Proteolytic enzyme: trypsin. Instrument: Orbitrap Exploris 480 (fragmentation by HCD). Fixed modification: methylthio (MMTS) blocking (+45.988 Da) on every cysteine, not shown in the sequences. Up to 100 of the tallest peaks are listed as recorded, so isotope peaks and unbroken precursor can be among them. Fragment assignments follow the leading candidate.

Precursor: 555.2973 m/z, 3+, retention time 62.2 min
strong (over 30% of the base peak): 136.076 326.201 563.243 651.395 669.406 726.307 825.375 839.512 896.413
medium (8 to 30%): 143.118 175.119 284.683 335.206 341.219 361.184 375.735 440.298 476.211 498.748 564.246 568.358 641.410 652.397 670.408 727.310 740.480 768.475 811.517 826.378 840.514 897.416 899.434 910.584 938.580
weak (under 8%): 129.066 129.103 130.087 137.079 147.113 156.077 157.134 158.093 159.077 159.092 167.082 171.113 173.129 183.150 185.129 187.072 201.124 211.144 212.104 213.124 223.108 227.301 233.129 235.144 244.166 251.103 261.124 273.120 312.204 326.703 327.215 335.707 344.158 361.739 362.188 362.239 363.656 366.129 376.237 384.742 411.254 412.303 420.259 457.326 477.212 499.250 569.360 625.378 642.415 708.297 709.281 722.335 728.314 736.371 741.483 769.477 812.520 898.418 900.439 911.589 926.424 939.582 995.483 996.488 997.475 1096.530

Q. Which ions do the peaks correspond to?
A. y1 +R 175.119, y3 +AD 361.184, y4 +D 476.211, y5 +S 563.243, y6 +Y 726.307, y6++ 363.656, y7 +V 825.375, y8 +A 896.413, y9 +V 995.483, y10 +T 1096.530, b3 +RLG 327.215, b4 +I 440.298, b5 +Q 568.358, b5++ 284.683, b6 +T 669.406, b6++ 335.206, b7 +V 768.475, b7++ 384.742, b8 +A 839.512, b8++ 420.259, b9 +V 938.580, y1-NH3 158.093, y2-NH3 273.120, y3-NH3 344.158, y6-H2O 708.297, y6-NH3 709.281, b6-H2O 651.395, b6-H2O++ 326.201, b7-H2O++ 375.735, b8-H2O++ 411.254, a4 412.303, a6 641.410, a7 740.480, a8 811.517, a9 910.584, int. LG-CO 143.118, int. DA-CO 159.077, int. LG 171.113, int. TV-CO 173.129, int. DA 187.072, int. TV 201.124, int. YS-CO 223.108, int. YS 251.103, int. YSD 366.129, immonium Y 136.076, immonium Y M+1 137.079, b6-H2O++ M+1 326.703, b6++ M+1 335.707, y3 M+1 362.188, b7-H2O++ M+1 376.237, y4 M+1 477.212, y5 M+1 564.246, b5 M+1 569.360, a6 M+1 642.415, b6-H2O M+1 652.397, b6 M+1 670.408, y6 M+1 727.310, y6 M+2 728.314, a7 M+1 741.483, b7 M+1 769.477, a8 M+1 812.520, y7 M+1 826.378, b8 M+1 840.514, y8 M+1 897.416, y8 M+2 898.418, a9 M+1 911.589, b9 M+1 939.582, y9 M+1 996.488

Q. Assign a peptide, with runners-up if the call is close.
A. RLGIQTVAVYSDADR, probability 99%

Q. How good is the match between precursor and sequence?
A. Against the calculated m/z of 555.2969, the error is +0.7 ppm.